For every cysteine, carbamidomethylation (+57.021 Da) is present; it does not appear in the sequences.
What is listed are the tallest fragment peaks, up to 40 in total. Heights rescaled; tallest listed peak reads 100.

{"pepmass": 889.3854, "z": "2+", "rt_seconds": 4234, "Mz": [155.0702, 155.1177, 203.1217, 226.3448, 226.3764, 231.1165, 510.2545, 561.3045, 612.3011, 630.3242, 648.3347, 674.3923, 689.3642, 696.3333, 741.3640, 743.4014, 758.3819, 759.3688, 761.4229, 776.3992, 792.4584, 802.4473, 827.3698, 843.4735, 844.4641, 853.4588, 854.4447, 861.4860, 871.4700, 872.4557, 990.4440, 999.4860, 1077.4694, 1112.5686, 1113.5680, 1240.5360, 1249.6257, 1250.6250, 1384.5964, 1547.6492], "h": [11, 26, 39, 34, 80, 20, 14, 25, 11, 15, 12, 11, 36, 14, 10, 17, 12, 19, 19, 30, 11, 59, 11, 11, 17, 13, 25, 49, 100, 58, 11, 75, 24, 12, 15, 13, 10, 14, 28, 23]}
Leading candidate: VMYGSYSYMWSFEK
Match probability: 99%
Mass error: +2.0 ppm
Share of listed intensity explained: 19%
Stretches of unproven order: V1-M2, G4-S5, S11-K14
Peak labels: 203.12 a2, 1384.60 y11, 1077.47 y8, 1547.65 y12, 231.12 b2, 696.33 y5, 510.25 y4, 1240.54 y9, 990.44 y7, 827.37 y6

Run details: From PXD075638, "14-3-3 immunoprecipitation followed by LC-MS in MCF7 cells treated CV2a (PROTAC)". Species sampled: Homo sapiens. Sample conditions: strain: MCF7; material: cells; extract: pan-14-3-3 immunoprecipitation. Proteolytic enzyme: trypsin. Fragment spectra were generated by HCD and measured on Orbitrap Exploris 480.